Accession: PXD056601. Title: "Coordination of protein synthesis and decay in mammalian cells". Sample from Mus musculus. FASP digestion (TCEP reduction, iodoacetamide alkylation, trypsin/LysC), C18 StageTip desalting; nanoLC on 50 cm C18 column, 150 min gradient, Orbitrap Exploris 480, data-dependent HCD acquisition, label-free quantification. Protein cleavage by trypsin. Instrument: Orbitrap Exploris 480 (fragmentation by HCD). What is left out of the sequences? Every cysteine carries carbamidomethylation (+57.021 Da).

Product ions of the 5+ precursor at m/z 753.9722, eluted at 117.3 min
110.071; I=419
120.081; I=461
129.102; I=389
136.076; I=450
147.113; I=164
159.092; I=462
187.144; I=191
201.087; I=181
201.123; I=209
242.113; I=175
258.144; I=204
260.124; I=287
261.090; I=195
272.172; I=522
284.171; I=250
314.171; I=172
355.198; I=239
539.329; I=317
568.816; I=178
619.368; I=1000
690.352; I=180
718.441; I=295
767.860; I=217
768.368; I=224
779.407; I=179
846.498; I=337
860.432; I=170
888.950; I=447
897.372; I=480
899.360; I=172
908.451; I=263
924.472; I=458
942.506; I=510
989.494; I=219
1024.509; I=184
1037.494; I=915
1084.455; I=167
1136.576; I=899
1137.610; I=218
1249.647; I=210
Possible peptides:
* EMIESMKEGSVVVDLAAEAGGNFETTKPGELYVHK: 90%
Modifications: none
Chemical formula: C164H261N41O56S2
Intensity explained: 36%
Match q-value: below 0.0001
Taxon: Mus musculus
Annotated peaks:
| m/z | ion |
|---|---|
| 110.071 | imm H |
| 120.081 | imm F |
| 129.102 | y(1)-H2O |
| 136.076 | imm Y |
| 147.113 | y(1) |
| 261.090 | b(2) |
| 284.171 | y(2) |
| 314.171 | int. VVD |
| 767.860 | b(14)²⁺ |
| 768.368 | b(14)²⁺ 13C |
| 860.432 | y(15)²⁺ |
| 888.950 | y(16)²⁺ |
| 924.472 | y(17)²⁺ |
| 942.506 | y(8) |
| 1024.509 | y(19)²⁺ |
Probably mixed in: TGTLVEEAFWIDK/2 at m/z 754.89, with b(3) 260.124, y(6) 779.407, y(7) 908.451, y(8) 1037.494, y(10) 1249.647